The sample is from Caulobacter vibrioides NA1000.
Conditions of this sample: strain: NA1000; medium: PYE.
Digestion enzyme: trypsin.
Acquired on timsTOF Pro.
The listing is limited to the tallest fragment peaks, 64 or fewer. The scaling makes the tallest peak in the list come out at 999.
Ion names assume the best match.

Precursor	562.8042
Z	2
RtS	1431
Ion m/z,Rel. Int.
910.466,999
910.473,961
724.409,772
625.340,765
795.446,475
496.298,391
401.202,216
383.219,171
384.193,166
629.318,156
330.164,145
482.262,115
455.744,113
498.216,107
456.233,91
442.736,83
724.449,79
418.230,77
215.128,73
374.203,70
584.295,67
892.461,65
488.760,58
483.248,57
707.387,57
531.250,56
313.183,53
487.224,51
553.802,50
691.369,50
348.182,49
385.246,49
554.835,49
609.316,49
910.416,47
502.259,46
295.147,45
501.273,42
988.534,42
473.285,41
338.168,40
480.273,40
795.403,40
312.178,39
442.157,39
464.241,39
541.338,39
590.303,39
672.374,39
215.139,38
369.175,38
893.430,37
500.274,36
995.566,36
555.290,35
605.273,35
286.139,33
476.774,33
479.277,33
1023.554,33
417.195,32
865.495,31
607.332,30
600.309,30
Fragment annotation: 215.14: b2, 286.14: int. DAV, 295.15: y2-NH3, 312.18: y2, 330.16: b3, 383.22: y3, 401.20: b4, 455.74: y8++, 479.28: y4-NH3, 482.26: b5-H2O, 496.30: y4, 500.27: b5, 553.80: p-H2O++, 607.33: y5-H2O, 625.34: y5, 629.32: b6, 707.39: y6-NH3, 724.41: y6, 795.45: y7, 892.46: y8-H2O, 910.47: y8, 1023.55: y9
Candidate sequences:
  TIDAVELAHR: 0.99
Mods: none | Bond coverage: 8 of 9 | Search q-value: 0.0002 | From protein: Enolase (eno, B8GW68) | Residues: 347-356 | Termini: one end was not made by the enzyme